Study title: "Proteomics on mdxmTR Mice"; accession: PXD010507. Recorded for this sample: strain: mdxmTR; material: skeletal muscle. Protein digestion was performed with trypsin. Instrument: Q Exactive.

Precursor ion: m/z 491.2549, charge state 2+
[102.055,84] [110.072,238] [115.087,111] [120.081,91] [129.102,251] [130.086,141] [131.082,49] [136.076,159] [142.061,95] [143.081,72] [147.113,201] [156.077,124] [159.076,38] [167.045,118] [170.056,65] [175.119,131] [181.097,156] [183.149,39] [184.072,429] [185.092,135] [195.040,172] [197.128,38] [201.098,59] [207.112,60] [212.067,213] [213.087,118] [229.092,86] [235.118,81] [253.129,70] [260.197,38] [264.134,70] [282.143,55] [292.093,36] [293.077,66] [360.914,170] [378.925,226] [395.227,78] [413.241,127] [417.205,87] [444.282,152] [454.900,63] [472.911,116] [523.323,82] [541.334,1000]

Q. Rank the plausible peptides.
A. NNPDPPSLK 98%

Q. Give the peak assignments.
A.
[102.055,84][?] [110.072,238][?] [115.087,111][?] [120.081,91][?] [129.102,251][y1-H2O] [130.086,141][y1-NH3] [131.082,49][?] [136.076,159][?] [142.061,95][?] [143.081,72][?] [147.113,201][y1] [156.077,124][?] [159.076,38][?] [167.045,118][?] [170.056,65][?] [175.119,131][?] [181.097,156][?] [183.149,39][?] [184.072,429][?] [185.092,135][?] [195.040,172][?] [197.128,38][?] [201.098,59][a2] [207.112,60][?] [212.067,213][b2-NH3] [213.087,118][?] [229.092,86][b2] [235.118,81][?] [253.129,70][?] [260.197,38][y2] [264.134,70][int. PPS-H2O] [282.143,55][int. PPS] [292.093,36][?] [293.077,66][?] [360.914,170][?] [378.925,226][?] [395.227,78][int. PPSL] [413.241,127][?] [417.205,87][?] [444.282,152][y4] [454.900,63][?] [472.911,116][?] [523.323,82][y5-H2O] [541.334,1000][y5]

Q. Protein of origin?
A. Myosin light chain kinase 2, skeletal/cardiac muscle (Mylk2, Q8VCR8), residues 61 to 69.